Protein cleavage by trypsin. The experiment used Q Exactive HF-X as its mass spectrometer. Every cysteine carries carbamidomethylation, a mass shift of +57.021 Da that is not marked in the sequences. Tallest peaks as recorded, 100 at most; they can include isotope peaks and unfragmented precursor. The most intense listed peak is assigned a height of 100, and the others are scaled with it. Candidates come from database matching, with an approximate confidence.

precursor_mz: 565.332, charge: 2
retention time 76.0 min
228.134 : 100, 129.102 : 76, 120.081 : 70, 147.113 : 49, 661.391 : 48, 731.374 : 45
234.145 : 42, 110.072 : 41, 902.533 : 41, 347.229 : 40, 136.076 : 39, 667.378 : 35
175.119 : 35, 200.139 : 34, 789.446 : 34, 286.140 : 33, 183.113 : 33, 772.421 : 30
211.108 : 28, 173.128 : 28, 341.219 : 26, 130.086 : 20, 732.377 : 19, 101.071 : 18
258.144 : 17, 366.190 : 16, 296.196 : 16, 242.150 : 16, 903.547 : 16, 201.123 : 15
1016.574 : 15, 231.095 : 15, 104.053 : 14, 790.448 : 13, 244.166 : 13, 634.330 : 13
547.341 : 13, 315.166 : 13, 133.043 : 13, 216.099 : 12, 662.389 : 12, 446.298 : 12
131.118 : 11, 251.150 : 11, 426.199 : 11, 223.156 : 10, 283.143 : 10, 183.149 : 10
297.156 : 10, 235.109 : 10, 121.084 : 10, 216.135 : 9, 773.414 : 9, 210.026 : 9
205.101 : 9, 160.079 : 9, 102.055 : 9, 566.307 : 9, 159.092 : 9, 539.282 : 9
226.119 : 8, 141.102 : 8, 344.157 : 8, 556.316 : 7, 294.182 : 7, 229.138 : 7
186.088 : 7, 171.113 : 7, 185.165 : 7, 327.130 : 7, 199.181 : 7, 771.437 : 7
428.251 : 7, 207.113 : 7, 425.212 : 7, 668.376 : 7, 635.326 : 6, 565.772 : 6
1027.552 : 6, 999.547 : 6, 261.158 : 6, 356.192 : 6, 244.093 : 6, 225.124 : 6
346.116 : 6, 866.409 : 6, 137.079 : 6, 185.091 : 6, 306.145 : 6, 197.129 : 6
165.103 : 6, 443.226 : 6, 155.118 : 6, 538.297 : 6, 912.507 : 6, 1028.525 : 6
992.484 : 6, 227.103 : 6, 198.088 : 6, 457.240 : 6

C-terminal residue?
Residue: lysine (K).

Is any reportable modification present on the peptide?
None to report.

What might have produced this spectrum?
LNLQNTVLSK (prob. 0.99)

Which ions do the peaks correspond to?
101.071 imm(Q) | 129.102 y1-H2O | 130.086 y1-NH3 | 147.113 y1 | 200.139 a2 | 211.108 b2-NH3 | 216.135 y2-H2O | 228.134 b2 | 229.138 b2 isotope | 234.145 y2 | 297.156 internal NTV-H2O | 315.166 internal NTV | 341.219 b3 | 344.157 internal QNT | 347.229 y3 | 356.192 internal NLQ | 428.251 internal NTVL | 443.226 internal QNTV | 446.298 y4 | 457.240 internal LQNT | 547.341 y5 | 661.391 y6 | 662.389 y6 isotope | 771.437 y7-H2O | 772.421 y7-NH3 | 789.446 y7 | 790.448 y7 isotope | 902.533 y8 | 999.547 y9-NH3 | 1016.574 y9

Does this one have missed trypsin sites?
No site was missed.

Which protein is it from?
glutamate--tRNA ligase (DPMN_099583, A0A9D4LF73, Dreissena polymorpha), residues 430 to 439.